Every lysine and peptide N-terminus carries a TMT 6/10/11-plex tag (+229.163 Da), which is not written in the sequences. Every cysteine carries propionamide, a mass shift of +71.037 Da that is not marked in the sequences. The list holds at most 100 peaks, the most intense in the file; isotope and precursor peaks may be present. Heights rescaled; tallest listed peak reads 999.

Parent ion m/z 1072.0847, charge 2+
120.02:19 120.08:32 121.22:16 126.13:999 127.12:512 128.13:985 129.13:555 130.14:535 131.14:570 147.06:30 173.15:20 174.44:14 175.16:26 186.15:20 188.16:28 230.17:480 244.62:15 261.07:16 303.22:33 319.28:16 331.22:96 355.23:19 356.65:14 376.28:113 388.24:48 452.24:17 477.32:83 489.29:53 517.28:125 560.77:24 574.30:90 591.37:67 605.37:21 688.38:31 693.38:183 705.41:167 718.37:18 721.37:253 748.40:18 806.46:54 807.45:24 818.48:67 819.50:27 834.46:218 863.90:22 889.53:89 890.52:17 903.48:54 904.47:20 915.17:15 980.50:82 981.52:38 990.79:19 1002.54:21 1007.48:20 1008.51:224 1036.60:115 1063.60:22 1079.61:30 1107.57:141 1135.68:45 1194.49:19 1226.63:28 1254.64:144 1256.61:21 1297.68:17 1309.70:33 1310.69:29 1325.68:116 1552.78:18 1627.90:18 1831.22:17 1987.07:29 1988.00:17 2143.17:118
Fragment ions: 126.13 tag reporter, 128.13 tag reporter, 131.14 tag reporter, 129.13 tag reporter, 130.14 tag reporter, 127.12 tag reporter, 230.17 tag ion, 721.37 b5, 1008.51 b7, 834.46 b6, 693.38 a5, 705.41 y4, 1254.64 b9, 1107.57 b8, 517.28 b3, 2143.17 precursor, 1325.68 b10, 1036.60 y7, 376.28 y1, 331.22 b1, 574.30 b4, 889.53 y6, 477.32 y2, 980.50 a7, 591.37 y3, 818.48 y5, 806.46 a6, 489.29 a3, 388.24 b2, 1135.68 y8, 303.22 a1, 1309.70 y9, 120.08 immonium F, 688.38 y4-NH3, 1297.68 a10
Top hit: TGEGFLCVFAINNTK
Confidence: high
Competing matches: none found
Modifications: only the fixed ones; Explained intensity: 90%; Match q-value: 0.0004; Precursor neutral mass: 2142.155 Da

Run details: Species of origin: Mus musculus. The study asks how loss of fatty acid 2-hydroxylase (FA2H), the cause of spastic paraplegia 35, changes the protein make-up of central nervous system myelin. Brain myelin from wild-type and FA2H knockout mice aged 6, 13 and 17 months was compared by TMT-labelled quantitative proteomics. The peptides come from proteins digested with trypsin. Run on LTQ Orbitrap Velos. These are deconvoluted peaks, so an ion of higher charge, the precursor included, can appear at its 1+ m/z.